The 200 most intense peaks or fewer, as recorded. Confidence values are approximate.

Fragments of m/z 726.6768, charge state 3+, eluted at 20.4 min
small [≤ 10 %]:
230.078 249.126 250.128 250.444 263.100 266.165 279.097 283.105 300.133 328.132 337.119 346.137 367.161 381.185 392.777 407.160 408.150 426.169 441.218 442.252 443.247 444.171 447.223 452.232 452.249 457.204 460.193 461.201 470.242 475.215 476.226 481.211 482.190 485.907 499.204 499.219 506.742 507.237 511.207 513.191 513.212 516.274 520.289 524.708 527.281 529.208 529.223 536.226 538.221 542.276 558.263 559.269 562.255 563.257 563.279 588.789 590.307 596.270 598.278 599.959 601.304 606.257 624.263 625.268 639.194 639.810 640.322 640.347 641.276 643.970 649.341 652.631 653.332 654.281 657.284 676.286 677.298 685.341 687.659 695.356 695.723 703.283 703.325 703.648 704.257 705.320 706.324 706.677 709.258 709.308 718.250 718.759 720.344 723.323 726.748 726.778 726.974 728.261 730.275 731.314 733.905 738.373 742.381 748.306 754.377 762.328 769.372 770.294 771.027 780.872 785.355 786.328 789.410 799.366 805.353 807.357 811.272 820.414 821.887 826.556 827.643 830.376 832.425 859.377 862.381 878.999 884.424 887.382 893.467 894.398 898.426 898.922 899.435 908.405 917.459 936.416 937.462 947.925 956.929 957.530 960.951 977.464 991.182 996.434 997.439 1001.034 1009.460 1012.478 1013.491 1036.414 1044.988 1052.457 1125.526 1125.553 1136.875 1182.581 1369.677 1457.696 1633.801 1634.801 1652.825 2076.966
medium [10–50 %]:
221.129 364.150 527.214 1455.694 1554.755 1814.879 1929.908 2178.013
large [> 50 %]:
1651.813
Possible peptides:
  TFDYPVSWGINLQSEHER (prob. 0.99)
Formula: C98H140N26O31
Theoretical neutral mass: 2177.0178 Da
Mass error: -4.2 ppm
Share of listed intensity explained: 73%
Backbone bonds with an ion: 13 of 17
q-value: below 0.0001
Observed mass: 2177.009 Da
Order not shown by the fragments: S7-W8, S14-E15, H16-R18
Assigned peaks:
mz,ion
221.129,a2
249.126,b2
263.100,internal-FD
279.097,internal-DY
346.137,b3-18
364.150,b3
441.218,y3
447.223,internal-YPVS
470.242,internal-PVSW
475.215,internal-DYPV
499.219,a4
506.742,y8^2
527.214,b4
563.279,y9^2
596.270,a5
606.257,b5-18
624.263,b5
640.347,internal-PVSWGI
643.970,y16^3
657.284,y5
705.320,b6-18
706.324,b6-18+i
723.323,b6
769.372,y13-17^2
785.355,y6
898.426,y7
899.435,y15-17^2
956.929,y16-17^2
996.434,b8
1012.478,y8
1013.491,y8+i
1125.553,y9
1182.581,y10
1455.694,y12
1554.755,y13
1633.801,y14-18
1634.801,y14-18+i
1651.813,y14
1652.825,y14+i
1814.879,y15
1929.908,y16
2076.966,y17
2178.013,precursor

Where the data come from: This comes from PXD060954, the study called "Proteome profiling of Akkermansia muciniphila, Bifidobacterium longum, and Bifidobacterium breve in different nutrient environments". Sample origin: Akkermansia muciniphila ATCC BAA-835. Sample details: strain: ATCC BAA-835; treatment: monoculture; medium: BHI base medium; material: cell pellet; time: 24 h. The digestion used trypsin. Data were collected on timsTOF Pro.